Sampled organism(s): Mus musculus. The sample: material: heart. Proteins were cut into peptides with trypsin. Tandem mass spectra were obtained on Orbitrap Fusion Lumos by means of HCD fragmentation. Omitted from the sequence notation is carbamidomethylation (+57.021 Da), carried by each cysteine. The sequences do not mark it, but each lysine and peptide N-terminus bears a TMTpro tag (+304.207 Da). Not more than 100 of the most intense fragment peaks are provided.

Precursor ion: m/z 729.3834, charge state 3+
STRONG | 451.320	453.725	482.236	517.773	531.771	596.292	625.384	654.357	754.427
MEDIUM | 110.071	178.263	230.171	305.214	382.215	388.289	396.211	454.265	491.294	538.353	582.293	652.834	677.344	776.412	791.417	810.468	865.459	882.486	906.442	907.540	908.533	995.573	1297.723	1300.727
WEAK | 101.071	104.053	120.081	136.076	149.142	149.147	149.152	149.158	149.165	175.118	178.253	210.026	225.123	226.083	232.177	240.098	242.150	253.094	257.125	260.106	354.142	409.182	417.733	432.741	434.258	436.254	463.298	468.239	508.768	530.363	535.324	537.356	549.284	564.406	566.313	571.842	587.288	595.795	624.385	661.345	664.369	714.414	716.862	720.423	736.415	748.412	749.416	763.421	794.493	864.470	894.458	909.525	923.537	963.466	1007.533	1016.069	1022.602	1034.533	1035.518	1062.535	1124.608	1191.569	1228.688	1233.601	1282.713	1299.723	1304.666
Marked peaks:
y1 451.320
y2 538.353
y3 625.384
y4 754.427
y5 882.486
y6 995.573
y7 1124.608
b1 491.294
b2 654.357
b3 791.417
b3^2 396.211
b4 906.442
b4^2 453.725
b5 963.466
b5^2 482.236
b6 1062.535
b6^2 531.771
b7 1191.569
b7^2 596.292
b8 1304.666
b8^2 652.834
b9^2 716.862
y4-H2O 736.415
y5-H2O 864.470
y5-NH3 865.459
y5-H2O^2 432.741
b7-H2O^2 587.288
a1 463.298
a3 763.421
a6 1034.533
int(LQ) 242.150
int(HN[+0.9840]) 253.094
int(HN[+0.9840]GV) 409.182
Q immonium 101.071
H immonium 110.071
Y immonium 136.076
whole tag 305.214
Candidates, best first:
* WYHN[+0.9840]GVELQESSK	almost certain, 99%
Mods: deamidation on N4
Error: -0.8 ppm
Cleavages seen: 12 of 12
From protein: Titin (Ttn, A2ASS6)
Residues: 34196-34208
Protein's organism: Mus musculus